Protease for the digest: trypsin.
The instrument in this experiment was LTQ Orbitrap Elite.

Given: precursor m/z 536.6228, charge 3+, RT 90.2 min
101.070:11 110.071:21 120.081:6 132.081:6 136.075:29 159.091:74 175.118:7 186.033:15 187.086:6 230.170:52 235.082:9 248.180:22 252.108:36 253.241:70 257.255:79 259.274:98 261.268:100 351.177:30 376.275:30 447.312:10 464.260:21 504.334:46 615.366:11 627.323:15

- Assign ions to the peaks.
  376.275 (y1 +K(tmt)), 447.312 (y2 +A), 504.334 (y3 +G), 252.108 (b2 +NH), 351.177 (b3 +V), 464.260 (b4 +I), 627.323 (b5 +Y), 615.366 (y4-NH3), 235.082 (b2-NH3), 101.070 (imm(Q)), 110.071 (imm(H)), 136.075 (imm(Y)), 159.091 (imm(W)), 230.170 (whole tag)

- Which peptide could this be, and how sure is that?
  1. NHVIYYWQGAK(tmt) (0.99)

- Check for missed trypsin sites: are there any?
  Missed cleavages: none.

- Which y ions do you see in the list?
  y1, y2 and y3.

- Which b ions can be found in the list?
  b2, b3, b4 and b5.

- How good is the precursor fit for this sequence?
  The calculated m/z is 536.6226, so the error is +0.4 ppm.